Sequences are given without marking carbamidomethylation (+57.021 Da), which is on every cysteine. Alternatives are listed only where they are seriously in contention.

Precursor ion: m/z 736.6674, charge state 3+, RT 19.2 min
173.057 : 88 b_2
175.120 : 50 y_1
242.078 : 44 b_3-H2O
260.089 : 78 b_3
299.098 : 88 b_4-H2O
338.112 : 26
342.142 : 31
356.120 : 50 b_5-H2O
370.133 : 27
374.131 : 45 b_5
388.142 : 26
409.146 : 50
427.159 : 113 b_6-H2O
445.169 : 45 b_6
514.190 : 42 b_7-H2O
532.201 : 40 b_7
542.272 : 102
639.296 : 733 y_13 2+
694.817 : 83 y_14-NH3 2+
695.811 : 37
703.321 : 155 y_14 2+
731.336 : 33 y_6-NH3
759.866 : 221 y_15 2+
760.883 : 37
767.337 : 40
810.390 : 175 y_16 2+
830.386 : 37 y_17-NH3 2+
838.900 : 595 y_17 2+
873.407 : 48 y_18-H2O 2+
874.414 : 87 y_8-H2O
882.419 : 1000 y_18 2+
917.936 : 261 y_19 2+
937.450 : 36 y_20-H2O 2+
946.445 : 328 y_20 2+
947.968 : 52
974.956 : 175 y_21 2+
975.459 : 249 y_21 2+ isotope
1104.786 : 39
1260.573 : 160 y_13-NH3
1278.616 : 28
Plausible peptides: {"DGSGGASGTLQPSSGGGSSNSRER": "90%"}
Formula: C83H138N32O39; Monoisotopic mass: 2206.9799 Da; Error: +0.2 ppm; Explained intensity: 91%; Backbone bonds with an ion: 11 of 23; Protein: Cyclin-dependent kinase 12 (CDK12, Q9NYV4); Taxon: Homo sapiens; Measured neutral mass: 2206.980 Da; Order taken from the database: D1-G2, P12-E23

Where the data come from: The specimen is from Homo sapiens. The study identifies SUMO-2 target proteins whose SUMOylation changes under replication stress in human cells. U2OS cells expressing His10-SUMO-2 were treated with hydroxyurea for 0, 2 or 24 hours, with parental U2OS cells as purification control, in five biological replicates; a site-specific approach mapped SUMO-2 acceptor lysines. The digesting enzyme was trypsin. Fragmentation: HCD.